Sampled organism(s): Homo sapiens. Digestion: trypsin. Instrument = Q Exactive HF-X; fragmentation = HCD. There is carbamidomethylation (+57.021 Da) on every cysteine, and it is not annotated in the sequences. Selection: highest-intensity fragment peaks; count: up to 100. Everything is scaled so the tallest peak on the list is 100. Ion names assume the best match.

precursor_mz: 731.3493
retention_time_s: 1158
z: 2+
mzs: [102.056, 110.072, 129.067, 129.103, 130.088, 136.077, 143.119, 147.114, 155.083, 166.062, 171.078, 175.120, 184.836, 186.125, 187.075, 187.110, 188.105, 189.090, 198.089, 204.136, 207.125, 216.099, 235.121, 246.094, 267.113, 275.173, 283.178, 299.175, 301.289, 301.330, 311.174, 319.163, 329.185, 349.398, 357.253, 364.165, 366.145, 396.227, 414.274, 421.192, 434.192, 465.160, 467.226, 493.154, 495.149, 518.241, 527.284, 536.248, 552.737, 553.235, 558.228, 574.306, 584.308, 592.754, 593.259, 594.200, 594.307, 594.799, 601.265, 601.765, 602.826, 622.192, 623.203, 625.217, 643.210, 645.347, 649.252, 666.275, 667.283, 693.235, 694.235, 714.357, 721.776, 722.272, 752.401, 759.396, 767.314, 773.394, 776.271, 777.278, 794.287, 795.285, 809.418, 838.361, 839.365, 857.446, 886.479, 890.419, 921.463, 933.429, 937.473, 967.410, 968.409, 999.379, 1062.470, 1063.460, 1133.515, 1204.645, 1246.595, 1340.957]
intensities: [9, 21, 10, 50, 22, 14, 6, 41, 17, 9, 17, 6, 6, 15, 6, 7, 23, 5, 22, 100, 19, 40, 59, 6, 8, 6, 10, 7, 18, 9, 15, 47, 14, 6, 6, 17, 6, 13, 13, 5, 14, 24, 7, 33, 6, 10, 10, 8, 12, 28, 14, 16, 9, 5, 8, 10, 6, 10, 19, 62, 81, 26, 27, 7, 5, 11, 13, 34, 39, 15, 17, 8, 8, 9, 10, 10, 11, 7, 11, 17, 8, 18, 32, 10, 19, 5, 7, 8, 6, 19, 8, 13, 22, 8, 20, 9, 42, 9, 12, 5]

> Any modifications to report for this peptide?
No, nothing to report.

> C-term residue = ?
Lysine, symbol K.

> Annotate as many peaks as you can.
Imm-E = 102.056; y1-H2O = 129.103; y1-NH3 = 130.088; y1 = 147.114; a2 = 188.105; b2-H2O = 198.089; b2 = 216.099; b3-H2O = 311.174; b3 = 329.185; y3 = 357.253; y4 = 414.274; y8++ = 467.226; y5 = 574.306; y6 = 645.347; y7 = 773.394; y8 = 933.429; y9 = 1062.470; y10 = 1133.515; y11 = 1246.595

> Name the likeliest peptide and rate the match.
- NTIAECQACGPLK	very high, 99%

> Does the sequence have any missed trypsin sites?
Zero.